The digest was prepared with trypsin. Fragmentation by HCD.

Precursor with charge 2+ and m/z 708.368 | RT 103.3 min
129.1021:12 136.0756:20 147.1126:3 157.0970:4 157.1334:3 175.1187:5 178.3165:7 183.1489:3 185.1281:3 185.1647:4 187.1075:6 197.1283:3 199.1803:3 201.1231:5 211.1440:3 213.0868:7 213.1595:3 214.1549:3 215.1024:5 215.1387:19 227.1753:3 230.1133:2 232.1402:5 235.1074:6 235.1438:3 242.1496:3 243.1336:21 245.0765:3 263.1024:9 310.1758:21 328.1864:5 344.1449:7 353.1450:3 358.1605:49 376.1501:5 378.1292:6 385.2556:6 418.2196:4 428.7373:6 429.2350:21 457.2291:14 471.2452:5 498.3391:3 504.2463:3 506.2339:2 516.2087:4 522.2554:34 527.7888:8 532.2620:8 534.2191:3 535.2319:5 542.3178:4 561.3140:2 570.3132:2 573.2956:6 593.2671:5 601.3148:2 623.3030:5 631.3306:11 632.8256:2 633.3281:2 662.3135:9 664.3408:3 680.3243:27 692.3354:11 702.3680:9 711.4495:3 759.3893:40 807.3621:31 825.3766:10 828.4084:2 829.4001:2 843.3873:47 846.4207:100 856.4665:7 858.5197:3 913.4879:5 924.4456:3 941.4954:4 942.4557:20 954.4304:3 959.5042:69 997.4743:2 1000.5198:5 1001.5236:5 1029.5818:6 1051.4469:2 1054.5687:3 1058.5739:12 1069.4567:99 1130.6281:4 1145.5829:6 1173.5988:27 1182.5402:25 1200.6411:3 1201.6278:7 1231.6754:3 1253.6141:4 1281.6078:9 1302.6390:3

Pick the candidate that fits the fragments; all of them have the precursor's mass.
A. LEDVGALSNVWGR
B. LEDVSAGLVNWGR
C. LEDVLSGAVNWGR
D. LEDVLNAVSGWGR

Selected: C, LEDVLSGAVNWGR.

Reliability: 0.99
Fragment ions:
175.1187: y1
215.1387: a2
232.1402: y2
243.1336: b2
328.1864: int. DVL
344.1449: int. EDV
358.1605: b3
418.2196: y3
429.2350: a4
457.2291: b4
532.2620: y4
542.3178: a5
570.3132: b5
631.3306: y5
702.3680: y6
759.3893: y7
828.4084: y8-H2O
829.4001: y8-NH3
846.4207: y8
941.4954: y9-H2O
959.5042: y9
1058.5739: y10
1173.5988: y11
1302.6390: y12